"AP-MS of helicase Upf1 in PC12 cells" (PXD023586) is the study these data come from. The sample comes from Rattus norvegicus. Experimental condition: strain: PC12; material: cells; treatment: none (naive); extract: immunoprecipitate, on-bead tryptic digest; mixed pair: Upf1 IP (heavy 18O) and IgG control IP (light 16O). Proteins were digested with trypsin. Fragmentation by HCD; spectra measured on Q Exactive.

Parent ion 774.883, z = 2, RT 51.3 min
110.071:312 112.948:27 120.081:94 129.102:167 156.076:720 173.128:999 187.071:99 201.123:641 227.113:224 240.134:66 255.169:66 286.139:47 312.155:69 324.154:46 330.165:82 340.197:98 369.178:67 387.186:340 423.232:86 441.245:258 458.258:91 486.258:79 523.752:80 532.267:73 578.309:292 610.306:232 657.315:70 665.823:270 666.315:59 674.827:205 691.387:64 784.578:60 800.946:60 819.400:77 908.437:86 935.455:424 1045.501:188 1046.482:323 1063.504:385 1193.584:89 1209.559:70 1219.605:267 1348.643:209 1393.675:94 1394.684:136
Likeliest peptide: SLEGVQDELHTLAH
Confidence in the match: near certain
PTMs: none | Formula: C66H105N19O24 | Theoretical neutral mass: 1547.7580 Da | Bond coverage: 11 of 13 | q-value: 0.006 | Protein match: Tyrosine 3-monooxygenase (Th, P04177) | Measured neutral mass: 1547.751 Da | Cleavage: one end was not made by the enzyme | Stretches of unproven order: S1-L2, D7-E8
Peak annotations:
110.071 312 Imm-H
112.948 27 ?
120.081 94 ?
129.102 167 ?
156.076 720 y1+
173.128 999 a2+
187.071 99 internal EG
201.123 641 b2+
227.113 224 y2+
240.134 66 ?
255.169 66 ?
286.139 47 internal EGV
312.155 69 b3-H2O+
324.154 46 ?
330.165 82 b3+
340.197 98 y3+
369.178 67 b4-H2O+
387.186 340 b4+
423.232 86 y4-H2O+
441.245 258 y4+
458.258 91 a5+
486.258 79 b5+
523.752 80 y9-NH3++
532.267 73 ?
578.309 292 y5+
610.306 232 y11++
657.315 70 ?
665.823 270 y12-H2O++
666.315 59 y12-NH3++
674.827 205 y12++
691.387 64 y6+
784.578 60 ?
800.946 60 ?
819.400 77 ?
908.437 86 ?
935.455 424 y8+
1045.501 188 y9-H2O+
1046.482 323 y9-NH3+
1063.504 385 y9+
1193.584 89 ?
1209.559 70 ?
1219.605 267 y11+
1348.643 209 y12+
1393.675 94 ?
1394.684 136 ?